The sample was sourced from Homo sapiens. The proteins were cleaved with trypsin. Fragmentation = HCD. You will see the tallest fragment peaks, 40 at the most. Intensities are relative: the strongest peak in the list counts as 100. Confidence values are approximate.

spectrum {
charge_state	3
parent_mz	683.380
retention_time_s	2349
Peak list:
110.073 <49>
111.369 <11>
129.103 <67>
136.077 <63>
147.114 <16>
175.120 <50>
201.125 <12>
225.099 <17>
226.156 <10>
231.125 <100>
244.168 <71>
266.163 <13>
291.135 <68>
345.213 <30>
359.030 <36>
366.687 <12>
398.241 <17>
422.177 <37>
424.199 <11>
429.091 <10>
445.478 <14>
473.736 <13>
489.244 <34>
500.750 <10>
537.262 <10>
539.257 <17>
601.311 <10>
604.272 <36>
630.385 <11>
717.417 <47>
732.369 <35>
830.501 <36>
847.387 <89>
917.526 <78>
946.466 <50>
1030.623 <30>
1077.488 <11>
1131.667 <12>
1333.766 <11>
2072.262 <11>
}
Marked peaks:
y(1)	147.114
y(2)	244.168
y(3)	345.213
y(6)	630.385
y(7)	717.417
y(8)	830.501
y(9)	917.526
y(10)	1030.623
y(11)	1131.667
y(13)	1333.766
b(2)	266.163
y(1)-H2O	129.103
y(2)-H2O	226.156
y(4)-H2O	398.241
b(9)-H2O^2	500.750
b(11)-NH3^2	601.311
imm(H)	110.073
Candidate: KHSPQHTTTLSLSTLATPK
Posterior probability: 0.99
Next best: n/a
Modified residues: none | Molecular formula: C89H150N26O29 | Calculated mass: 2047.1062 Da | Matched intensity: 41% | Bonds covered: 11 of 18 | From protein: Ephrin-B2 (EFNB2, P52799) | Precursor neutral mass: 2047.118 Da | Order not shown by the fragments: K1-H2, S3-H6, T14-A16